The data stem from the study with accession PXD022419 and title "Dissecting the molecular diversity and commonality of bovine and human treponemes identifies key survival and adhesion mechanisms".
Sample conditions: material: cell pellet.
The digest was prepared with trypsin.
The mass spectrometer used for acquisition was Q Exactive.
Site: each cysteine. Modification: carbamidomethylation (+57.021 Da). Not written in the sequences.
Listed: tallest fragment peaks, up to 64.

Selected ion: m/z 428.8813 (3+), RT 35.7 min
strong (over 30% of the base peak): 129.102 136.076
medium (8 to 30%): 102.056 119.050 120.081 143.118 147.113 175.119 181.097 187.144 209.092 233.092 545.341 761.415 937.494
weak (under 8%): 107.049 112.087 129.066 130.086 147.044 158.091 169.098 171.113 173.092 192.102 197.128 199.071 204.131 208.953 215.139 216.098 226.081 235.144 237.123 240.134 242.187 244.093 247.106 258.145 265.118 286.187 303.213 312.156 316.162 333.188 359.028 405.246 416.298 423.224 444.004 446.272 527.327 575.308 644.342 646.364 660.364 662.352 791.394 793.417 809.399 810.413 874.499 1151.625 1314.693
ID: TM[Oxidation]DKFAELTGR 90%
Molecular formula: C54H89N15O19S
Calculated mass: 1283.6180 Da
Error: +3.2 ppm
Intensity explained: 13%
Order not shown by the fragments: T1-K4, F5-A6, T9-G10
Interpreted peaks: 175.119: y(1), 333.188: y(3), 446.272: y(4), 575.308: y(5), 793.417: y(7), 158.091: y(1)-NH3, 316.162: y(3)-NH3, 102.056: imm. E, 112.087: imm. R-NH3, 120.081: imm. F
Probable co-eluting peptide: YNELTDELKR (3+, m/z 427.56): 303.213: y(2), 416.298: y(3), 545.341: y(4), 660.364: y(5), 761.415: y(6), 874.499: y(7)